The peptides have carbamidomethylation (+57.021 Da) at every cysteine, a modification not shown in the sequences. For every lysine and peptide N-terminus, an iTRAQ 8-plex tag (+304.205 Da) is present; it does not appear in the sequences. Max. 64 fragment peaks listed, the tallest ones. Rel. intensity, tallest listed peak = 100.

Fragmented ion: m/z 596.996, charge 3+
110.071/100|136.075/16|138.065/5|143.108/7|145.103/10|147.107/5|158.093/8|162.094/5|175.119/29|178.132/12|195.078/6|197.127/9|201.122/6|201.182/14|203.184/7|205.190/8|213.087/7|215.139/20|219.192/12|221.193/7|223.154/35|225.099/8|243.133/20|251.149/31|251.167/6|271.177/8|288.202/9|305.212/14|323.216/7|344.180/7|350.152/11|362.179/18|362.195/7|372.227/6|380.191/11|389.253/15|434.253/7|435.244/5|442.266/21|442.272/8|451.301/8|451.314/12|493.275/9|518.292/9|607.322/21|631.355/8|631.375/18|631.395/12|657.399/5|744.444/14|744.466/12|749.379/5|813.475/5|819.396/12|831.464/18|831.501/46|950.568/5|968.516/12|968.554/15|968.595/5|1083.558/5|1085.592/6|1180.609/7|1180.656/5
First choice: HVYGELELQIQR
How sure: 90%
Calculated monoisotopic mass: 1787.9837 Da; Intensity explained: 25%; Protein match: Transglutaminase-like domain-containing protein (F13A1, A0ABI7ZRT8); Protein positions: 717-728; Organism: Felis catus
Annotation:
m/z 110.07: H immonium
m/z 136.08: Y immonium
m/z 158.09: y1-NH3
m/z 175.12: y1
m/z 271.18: b2^2+
m/z 305.21: tag ion
m/z 442.27: b1
m/z 493.28: b6-H2O^2+
m/z 657.40: y5
m/z 1085.59: y9

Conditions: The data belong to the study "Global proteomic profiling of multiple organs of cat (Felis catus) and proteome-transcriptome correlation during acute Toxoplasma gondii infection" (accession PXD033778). Organism(s): Felis catus. Experimental condition: time: 7 days post-infection. Protease for the digest: trypsin. These spectra were measured on TripleTOF 5600.